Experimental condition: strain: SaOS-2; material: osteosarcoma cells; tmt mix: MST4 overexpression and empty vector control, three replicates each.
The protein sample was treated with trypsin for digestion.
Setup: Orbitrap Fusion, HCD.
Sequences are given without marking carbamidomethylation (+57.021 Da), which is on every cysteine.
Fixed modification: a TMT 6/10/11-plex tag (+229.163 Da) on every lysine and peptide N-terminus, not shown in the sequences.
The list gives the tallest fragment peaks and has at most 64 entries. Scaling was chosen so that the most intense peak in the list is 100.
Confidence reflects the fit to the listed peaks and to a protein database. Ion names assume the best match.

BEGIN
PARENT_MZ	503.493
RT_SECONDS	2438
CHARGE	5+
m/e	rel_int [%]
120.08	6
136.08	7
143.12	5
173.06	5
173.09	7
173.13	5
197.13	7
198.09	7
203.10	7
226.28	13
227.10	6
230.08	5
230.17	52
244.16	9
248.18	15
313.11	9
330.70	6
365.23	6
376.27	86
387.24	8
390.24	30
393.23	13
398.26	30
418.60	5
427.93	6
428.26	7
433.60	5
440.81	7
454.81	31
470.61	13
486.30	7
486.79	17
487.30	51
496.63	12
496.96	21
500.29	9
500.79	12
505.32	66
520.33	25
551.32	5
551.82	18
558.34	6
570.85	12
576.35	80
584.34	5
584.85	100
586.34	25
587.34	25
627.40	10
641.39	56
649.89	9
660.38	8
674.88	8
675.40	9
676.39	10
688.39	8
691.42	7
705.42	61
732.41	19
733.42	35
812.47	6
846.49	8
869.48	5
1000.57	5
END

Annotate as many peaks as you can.
m/z 173.06: int(N[Deamidated]G)
m/z 230.08: int(N[Deamidated]GG)
m/z 230.17: intact tag
m/z 244.16: y2-H2O++
m/z 376.27: y1
m/z 390.24: b6+++
m/z 398.26: b3++
m/z 427.93: b7+++
m/z 428.26: b7+++ M+1
m/z 454.81: b4++
m/z 470.61: b8+++
m/z 505.32: y2
m/z 520.33: b5++
m/z 558.34: y3-H2O
m/z 576.35: y3
m/z 584.85: b6++
m/z 641.39: b7++
m/z 705.42: b8++
m/z 812.47: b10++
m/z 869.48: b12++

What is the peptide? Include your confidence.
KAHLMEIQVN[Deamidated]GGTVAEK
Confidence: 95%

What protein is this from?
Large ribosomal subunit protein uL3 (RPL3, P39023), residues 177 to 193.

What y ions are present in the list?
y1, y2 and y3.

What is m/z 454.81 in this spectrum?
The peak at m/z 454.81 comes from b4++, that is, the first 4 residues (KAHL), charge 2+.

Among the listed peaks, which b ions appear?
b3, b4, b5, b6, b7, b8, b10 and b12.